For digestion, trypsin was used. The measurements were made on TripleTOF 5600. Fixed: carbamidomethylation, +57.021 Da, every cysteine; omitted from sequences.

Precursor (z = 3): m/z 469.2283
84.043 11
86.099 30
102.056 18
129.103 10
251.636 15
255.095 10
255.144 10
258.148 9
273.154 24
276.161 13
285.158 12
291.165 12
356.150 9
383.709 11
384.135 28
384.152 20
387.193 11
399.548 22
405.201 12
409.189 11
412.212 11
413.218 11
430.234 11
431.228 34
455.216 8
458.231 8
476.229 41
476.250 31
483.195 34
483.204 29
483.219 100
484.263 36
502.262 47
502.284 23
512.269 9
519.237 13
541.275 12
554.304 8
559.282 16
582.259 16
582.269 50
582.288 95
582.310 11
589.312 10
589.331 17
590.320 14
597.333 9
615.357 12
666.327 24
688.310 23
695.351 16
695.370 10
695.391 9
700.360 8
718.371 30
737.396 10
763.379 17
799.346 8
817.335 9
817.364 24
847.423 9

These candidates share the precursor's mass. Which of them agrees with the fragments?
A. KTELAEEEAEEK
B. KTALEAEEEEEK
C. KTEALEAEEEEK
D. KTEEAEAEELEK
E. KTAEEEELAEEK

Selected: E, KTAEEEELAEEK. Matched ions (b and y): 2 for A, 1 for B, 2 for C, 3 for D and 9 for E.

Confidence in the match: 99%
Peaks accounted for:
276.16: y2 +EK
405.20: y3 +E
476.23: y4 +A
589.31: y5 +L
718.37: y6 +E
847.42: y7 +E
430.23: b4
559.28: b5 +E
688.31: b6 +E
817.36: b7 +E
409.19: b7^2+
129.10: y1-H2O
258.15: y2-H2O
387.19: y3-H2O
458.23: y4-H2O
700.36: y6-H2O
412.21: b4-H2O
541.28: b5-H2O
799.35: b7-H2O
86.10: immonium L/I
102.06: immonium E